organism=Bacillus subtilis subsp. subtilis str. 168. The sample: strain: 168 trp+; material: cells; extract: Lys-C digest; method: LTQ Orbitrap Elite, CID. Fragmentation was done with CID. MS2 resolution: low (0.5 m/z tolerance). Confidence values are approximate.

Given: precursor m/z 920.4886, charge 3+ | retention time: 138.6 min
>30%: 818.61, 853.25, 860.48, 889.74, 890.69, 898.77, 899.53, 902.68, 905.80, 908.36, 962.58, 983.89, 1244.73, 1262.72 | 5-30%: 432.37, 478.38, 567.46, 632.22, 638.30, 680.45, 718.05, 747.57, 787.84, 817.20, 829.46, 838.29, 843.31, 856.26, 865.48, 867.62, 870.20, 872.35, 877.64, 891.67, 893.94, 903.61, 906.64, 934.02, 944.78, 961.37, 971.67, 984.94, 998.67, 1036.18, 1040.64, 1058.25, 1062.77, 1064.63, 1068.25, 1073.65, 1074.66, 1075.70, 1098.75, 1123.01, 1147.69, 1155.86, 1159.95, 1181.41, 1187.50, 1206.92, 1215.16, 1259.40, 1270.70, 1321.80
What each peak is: y4 432.37, y8 818.61, y11 1147.69, y16++ 870.20, y18++ 983.89, y19++ 1040.64, b6 567.46, b7 680.45, b9 908.36, b13 1321.80, b18++ 971.67, b20++ 1064.63, b23++ 1215.16, b5-H2O 478.38, b18-H2O++ 962.58, b22-H2O++ 1155.86, b24-H2O++ 1262.72
ID: IAPTIALNNLNADYQDTIDASLTIAK
ID confidence: 0.90
Chemical formula: C121H199N31O42 | Calculated mass: 2758.4389 Da | Precursor error: +1.8 ppm | Share of listed intensity explained: 26% | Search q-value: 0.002 | Protein's organism: Bacillus subtilis | Measured neutral mass: 2758.444 Da | Stretches of unproven order: I1-A6, N11-D13, Y14-Q15, D16-I18, D19-A20, S21-L22, I24-K26